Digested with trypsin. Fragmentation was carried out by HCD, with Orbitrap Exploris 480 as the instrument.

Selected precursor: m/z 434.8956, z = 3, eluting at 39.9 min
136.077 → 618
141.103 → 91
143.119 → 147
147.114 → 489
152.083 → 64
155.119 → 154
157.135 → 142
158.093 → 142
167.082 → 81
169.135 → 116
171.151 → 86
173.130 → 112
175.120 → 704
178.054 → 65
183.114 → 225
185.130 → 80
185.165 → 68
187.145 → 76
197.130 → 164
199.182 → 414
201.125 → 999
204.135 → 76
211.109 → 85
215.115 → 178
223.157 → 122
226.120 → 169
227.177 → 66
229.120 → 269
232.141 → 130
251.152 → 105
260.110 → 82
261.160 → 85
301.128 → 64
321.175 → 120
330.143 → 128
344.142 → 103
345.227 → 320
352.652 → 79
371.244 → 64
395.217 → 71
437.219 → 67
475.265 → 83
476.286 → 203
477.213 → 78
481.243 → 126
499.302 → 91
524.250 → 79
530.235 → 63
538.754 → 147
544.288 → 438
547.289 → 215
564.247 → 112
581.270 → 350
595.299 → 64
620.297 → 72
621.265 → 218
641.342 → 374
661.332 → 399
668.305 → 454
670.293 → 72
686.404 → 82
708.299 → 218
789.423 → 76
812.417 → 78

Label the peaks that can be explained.
158.09	y1-NH3
175.12	y1
199.18	a2
215.12	y2-NH3
227.18	b2
232.14	y2
345.23	y3
395.22	y7++
481.24	y9++
538.75	y10++
547.29	y5
595.30	y11++
661.33	y6
789.42	y7

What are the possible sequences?
1) LLDGDKNSDLGR (99%)

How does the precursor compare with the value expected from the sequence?
The calculated m/z comes out at 434.8931, for an error of +5.7 ppm.

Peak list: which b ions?
b2.

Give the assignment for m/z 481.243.
The ion y9++ gives the peak at m/z 481.243; it corresponds to the last 9 residues (GDKNSDLGR), charge 2+.